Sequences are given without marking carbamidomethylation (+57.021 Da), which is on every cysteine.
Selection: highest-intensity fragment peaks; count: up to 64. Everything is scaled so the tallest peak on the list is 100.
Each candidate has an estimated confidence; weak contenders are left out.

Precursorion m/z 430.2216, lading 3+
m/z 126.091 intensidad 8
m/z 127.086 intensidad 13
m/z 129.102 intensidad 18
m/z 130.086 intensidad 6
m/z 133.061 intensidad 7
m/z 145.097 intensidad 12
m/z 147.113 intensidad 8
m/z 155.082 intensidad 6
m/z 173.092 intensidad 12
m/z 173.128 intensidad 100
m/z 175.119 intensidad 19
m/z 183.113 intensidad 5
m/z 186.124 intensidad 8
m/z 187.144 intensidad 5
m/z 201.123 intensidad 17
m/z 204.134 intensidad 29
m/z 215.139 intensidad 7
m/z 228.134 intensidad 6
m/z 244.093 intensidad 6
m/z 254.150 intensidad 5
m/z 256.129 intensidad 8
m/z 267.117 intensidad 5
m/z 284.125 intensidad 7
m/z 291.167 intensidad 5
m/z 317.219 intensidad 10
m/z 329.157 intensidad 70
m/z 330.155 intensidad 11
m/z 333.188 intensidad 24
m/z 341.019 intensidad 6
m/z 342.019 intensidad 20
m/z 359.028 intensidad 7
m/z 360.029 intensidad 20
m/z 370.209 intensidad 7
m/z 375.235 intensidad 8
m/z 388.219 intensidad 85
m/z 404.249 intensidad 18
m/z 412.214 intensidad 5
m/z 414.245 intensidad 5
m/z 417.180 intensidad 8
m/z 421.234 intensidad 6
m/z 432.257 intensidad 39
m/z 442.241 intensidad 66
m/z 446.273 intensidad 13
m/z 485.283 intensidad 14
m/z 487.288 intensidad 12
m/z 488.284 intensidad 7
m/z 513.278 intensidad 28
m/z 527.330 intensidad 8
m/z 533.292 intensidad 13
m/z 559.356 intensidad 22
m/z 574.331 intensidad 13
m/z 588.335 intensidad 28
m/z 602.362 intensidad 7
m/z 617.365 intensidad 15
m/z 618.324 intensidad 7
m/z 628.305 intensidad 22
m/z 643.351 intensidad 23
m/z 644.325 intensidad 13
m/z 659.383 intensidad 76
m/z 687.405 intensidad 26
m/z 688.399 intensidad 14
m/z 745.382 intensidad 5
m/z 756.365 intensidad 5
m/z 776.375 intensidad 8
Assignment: RGDLADQESLGK (99%)
PTMs: none; Monoisotopic mass: 1287.6419 Da; Share of listed intensity explained: 31%; Protein match: Transcriptional regulatory protein (Rv0818, O53830); Organism: Mycobacterium tuberculosis; Observed mass: 1287.643 Da
Peak identities: y1 = 147.11; y2 = 204.13; y3 = 317.22; y4 = 404.25; y5 = 533.29; y7 = 776.38; b3 = 329.16; b4 = 442.24; b5 = 513.28; b6 = 628.31; b7 = 756.37; y1-H2O = 129.10; y1-NH3 = 130.09; y2-H2O = 186.12; y6-NH3 = 644.33; a4 = 414.25; a5 = 485.28

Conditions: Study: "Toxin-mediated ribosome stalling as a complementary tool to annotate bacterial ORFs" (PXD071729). The specimen is from Mycobacterium tuberculosis H37Rv. Protein digestion was performed with trypsin. Instrument | Orbitrap Eclipse.